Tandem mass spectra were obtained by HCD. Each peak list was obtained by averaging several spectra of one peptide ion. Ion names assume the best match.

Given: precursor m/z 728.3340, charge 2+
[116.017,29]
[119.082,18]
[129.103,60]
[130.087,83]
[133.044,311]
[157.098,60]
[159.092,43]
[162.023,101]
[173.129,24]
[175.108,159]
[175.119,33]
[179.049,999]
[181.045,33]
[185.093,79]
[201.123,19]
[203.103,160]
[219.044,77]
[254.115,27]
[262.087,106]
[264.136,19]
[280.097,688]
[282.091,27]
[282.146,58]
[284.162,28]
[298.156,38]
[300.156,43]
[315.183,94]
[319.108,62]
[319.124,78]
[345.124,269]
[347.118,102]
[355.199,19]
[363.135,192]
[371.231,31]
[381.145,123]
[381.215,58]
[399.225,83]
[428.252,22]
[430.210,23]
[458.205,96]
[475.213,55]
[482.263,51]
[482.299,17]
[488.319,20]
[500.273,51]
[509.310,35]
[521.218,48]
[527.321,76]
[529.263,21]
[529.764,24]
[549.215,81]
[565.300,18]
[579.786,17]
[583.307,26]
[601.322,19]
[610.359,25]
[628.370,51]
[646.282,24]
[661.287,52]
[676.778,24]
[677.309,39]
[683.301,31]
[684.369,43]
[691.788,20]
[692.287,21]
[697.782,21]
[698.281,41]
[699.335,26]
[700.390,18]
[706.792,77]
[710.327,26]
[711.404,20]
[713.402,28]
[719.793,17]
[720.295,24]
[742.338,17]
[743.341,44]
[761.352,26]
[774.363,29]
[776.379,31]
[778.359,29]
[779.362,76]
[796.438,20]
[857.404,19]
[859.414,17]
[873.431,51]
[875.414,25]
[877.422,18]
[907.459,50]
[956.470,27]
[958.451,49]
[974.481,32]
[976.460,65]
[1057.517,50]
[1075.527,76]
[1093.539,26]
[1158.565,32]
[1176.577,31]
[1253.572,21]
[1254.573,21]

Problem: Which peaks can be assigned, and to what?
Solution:
179.049: y1+ +C(+57.02)
280.097: y2+ +T
381.145: y3+ +T
779.362: y7+
907.459: y8+ +K
1093.539: y9+ +W
1253.572: y10+ +C(+57.02)
203.103: b2+ +TT
363.135: b3+ +C(+57.02)
549.215: b4+ +W
677.309: b5+ +K
774.363: b6+ +P
875.414: b7+ +T
976.460: b8+ +T
1075.527: b9+ +V
1176.577: b10+ +T
262.087: y2-H2O+
761.352: y7-H2O+
185.093: b2-H2O+
345.124: b3-H2O+
857.404: b7-H2O+
958.451: b8-H2O+
1057.517: b9-H2O+
529.263: b9-H2O++
1158.565: b10-H2O+
579.786: b10-H2O++
175.108: a2+
521.218: a4+
173.129: int TV-CO
201.123: int TV
282.146: int PTT-H2O
300.156: int PTT
315.183: int WK
319.124: int C(+57.02)W-CO
347.118: int C(+57.02)W
399.225: int PTTV
428.252: int KPTT
475.213: int C(+57.02)WK
500.273: int PTTVT
601.322: int PTTVTT
133.044: C(cam) immonium
159.092: W immonium
529.764: b9-H2O++ 13C
1254.573: y10+ 13C

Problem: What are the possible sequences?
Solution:
  TTC(+57.02)WKPTTVTTC(+57.02) (prob. 0.99)

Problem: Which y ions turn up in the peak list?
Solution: y1, y2, y3, y7, y8, y9 and y10.

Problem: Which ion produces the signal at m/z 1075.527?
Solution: m/z 1075.527 represents b9+, namely the first 9 residues (TTCWKPTTV), charge 1+.